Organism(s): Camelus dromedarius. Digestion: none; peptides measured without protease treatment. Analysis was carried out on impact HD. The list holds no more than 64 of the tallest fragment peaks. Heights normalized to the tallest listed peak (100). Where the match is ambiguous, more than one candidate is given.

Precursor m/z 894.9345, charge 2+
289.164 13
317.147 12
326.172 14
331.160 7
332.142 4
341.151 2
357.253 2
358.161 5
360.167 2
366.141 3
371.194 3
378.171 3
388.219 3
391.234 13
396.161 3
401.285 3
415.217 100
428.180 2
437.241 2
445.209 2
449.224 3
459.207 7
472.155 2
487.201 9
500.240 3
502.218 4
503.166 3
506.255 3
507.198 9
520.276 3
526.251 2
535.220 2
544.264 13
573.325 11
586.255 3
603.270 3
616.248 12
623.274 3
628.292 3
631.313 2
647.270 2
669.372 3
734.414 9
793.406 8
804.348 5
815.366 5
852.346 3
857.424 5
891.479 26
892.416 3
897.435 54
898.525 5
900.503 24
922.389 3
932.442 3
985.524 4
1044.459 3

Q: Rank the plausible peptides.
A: IEDEEKLKEMEPVEA (prob. 99%)

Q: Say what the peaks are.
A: {"int EPV": 326.172, "b3": 358.161, "y4": 415.217, "a4": 459.207, "b4": 487.201, "int DEEK": 502.218, "int EDEE": 503.166, "y5-H2O": 526.251, "y5": 544.264, "b5": 616.248, "y7": 804.348, "b7": 857.424, "y8": 932.442, "b8": 985.524}

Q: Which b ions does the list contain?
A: b3, b4, b5, b7 and b8.

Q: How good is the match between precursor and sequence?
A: The calculated m/z is 894.9322, so the error is +2.5 ppm.